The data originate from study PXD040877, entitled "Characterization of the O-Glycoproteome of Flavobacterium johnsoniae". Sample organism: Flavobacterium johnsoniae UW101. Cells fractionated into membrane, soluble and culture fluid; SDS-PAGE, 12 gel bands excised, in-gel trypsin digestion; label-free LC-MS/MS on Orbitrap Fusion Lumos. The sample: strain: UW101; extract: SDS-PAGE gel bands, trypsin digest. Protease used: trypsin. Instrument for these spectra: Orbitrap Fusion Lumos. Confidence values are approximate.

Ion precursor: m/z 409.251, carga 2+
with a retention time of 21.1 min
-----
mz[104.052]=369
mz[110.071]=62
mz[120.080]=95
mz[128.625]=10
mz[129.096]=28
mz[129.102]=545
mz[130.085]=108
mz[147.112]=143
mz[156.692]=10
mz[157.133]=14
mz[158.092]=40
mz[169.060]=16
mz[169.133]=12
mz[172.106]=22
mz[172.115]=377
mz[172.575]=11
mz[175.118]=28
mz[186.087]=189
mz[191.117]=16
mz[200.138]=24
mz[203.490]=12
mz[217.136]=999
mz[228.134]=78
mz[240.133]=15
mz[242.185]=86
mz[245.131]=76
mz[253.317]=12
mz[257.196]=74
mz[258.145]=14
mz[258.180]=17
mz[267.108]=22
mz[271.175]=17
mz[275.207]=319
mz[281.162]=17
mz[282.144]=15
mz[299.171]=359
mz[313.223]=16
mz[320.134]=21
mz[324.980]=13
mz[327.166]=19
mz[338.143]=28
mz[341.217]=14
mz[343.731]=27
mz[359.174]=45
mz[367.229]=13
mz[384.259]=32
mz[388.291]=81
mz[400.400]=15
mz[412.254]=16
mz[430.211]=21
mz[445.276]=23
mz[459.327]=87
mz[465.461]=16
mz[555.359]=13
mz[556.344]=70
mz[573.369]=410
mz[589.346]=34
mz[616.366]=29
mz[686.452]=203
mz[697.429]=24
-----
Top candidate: MINAIKK
Probability: 0.99
Molecular formula: C36H68N10O9S
Monoisotopic mass: 816.4891 Da
Intensity explained: 80%
Backbone bonds with an ion: 6 of 6
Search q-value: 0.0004
From protein: (P)ppGpp synthetase I, SpoT/RelA (Fjoh_2223, A5FHR5)
Location: 721-727
Taxon: Flavobacterium johnsoniae
Precursor neutral mass: 816.487 Da
Assignments: 104.052 -> M immonium; 129.102 -> y1-H2O; 130.085 -> y1-NH3; 147.112 -> y1; 158.092 -> internal-NA-CO; 186.087 -> internal-NA; 200.138 -> internal-IN-CO; 217.136 -> a2; 228.134 -> internal-IN; 242.185 -> internal-IK; 245.131 -> b2; 257.196 -> y2-H2O; 258.180 -> y2-NH3; 275.207 -> y2; 299.171 -> internal-INA; 313.223 -> internal-AIK; 343.731 -> y6++; 359.174 -> b3; 388.291 -> y3; 412.254 -> internal-INAI; 430.211 -> b4; 459.327 -> y4; 556.344 -> y5-NH3; 573.369 -> y5; 686.452 -> y6